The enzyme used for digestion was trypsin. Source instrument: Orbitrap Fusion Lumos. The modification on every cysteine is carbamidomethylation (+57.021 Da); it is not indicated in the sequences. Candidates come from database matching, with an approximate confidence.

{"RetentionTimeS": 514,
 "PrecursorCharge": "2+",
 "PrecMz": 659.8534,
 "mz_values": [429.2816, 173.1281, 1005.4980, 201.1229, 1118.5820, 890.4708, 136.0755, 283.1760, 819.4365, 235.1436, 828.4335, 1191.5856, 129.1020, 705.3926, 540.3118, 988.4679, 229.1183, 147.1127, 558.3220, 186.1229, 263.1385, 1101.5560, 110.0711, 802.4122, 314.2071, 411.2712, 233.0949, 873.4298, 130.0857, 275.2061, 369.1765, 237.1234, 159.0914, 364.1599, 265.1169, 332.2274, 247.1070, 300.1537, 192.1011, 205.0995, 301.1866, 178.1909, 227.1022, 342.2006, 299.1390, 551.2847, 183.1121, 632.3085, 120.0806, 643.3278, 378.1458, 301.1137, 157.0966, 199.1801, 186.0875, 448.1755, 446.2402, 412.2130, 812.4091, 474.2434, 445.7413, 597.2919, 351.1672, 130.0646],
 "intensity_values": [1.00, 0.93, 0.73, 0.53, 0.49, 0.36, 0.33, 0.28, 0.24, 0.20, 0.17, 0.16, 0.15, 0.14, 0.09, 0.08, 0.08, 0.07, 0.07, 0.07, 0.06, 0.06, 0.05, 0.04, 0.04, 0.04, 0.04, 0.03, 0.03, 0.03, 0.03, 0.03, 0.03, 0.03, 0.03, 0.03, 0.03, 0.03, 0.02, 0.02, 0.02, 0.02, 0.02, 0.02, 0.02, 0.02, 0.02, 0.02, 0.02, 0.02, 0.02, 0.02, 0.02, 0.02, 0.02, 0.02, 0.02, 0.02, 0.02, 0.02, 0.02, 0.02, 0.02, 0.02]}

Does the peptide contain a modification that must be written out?
No modification to report.

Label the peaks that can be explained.
147.1127: y1 +K
275.2061: y2 +K
332.2274: y3 +G
429.2816: y4 +P
558.3220: y5 +E
705.3926: y6 +F
819.4365: y7 +N
890.4708: y8 +A
445.7413: y8(2+)
1005.4980: y9 +D
1118.5820: y10 +L
201.1229: b2 +SL
314.2071: b3 +L
129.1020: y1-H2O
130.0857: y1-NH3
411.2712: y4-H2O
540.3118: y5-H2O
802.4122: y7-NH3
988.4679: y9-NH3
1101.5560: y10-NH3
551.2847: y10-NH3(2+)
183.1121: b2-H2O
597.2919: b6-NH3
173.1281: a2
186.0875: int(AN)
186.1229: int(GK)
227.1022: int(EP)
229.1183: int(LD)
283.1760: int(PGK)
300.1537: int(LDA)
301.1137: int(DAN)
342.2006: int(LLD)
120.0806: Imm-F
446.2402: y8(2+)+i

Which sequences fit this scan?
SLLDANFEPGKK (very strong)

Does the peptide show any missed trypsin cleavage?
Yes, 1; the enzyme did not cut after K11.

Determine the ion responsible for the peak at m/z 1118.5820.
m/z 1118.5820 is assigned as y10, that is, the last 10 residues (LDANFEPGKK), charge 1+.

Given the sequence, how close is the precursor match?
The computed m/z is 659.8537; the error is therefore -0.5 ppm.

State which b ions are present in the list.
b2 and b3.